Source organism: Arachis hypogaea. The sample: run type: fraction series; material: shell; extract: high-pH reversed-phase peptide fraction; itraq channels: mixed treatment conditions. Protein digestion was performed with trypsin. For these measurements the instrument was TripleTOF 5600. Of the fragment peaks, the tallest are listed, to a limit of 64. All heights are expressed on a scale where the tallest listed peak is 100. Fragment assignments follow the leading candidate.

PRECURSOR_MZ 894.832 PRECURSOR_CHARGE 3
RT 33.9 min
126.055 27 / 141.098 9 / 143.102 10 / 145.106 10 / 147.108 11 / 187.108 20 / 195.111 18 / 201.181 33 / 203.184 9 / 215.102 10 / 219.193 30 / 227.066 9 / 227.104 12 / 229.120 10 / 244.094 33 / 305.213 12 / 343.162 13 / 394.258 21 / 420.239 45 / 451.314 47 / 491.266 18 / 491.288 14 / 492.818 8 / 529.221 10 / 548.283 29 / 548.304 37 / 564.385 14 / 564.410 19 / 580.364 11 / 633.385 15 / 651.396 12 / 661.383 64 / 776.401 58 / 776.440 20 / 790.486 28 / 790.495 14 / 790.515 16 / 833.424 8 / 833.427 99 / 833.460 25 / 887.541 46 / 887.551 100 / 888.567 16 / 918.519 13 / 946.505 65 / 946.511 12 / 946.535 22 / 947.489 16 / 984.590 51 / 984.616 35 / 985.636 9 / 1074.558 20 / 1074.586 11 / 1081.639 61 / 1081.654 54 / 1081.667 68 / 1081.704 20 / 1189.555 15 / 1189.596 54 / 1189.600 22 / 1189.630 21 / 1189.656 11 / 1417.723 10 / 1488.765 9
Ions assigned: tag ion 305.213; int. QDV 343.162; b_1 420.239; y_1 451.314; b_3 548.304; y_2 564.410; y_9++ 633.385; b_4 661.383; b_5 776.401; y_4 790.495; b_6 833.427; y_5 887.551; a_7 918.519; b_7 946.511; y_6 984.616; b_8 1074.586; y_7 1081.654; b_9 1189.600; b_11 1417.723; b_12 1488.765
Rank 1: (+304.21)-DAGIN(+0.98)GIQDVEALPPPPEIK(+304.21)
Estimated confidence: 0.99
Modifications: an iTRAQ 8-plex tag on the N-terminus, deamidation on N5 and an iTRAQ 8-plex tag on K20; Elemental formula: C106[13C]14H196N28[15N]2O38; Monoisotopic mass: 2681.4737 Da; Bonds covered: 16 of 19; Neutral mass: 2681.474 Da; Stretches of unproven order: A2-G3, V10-E11, P17-E18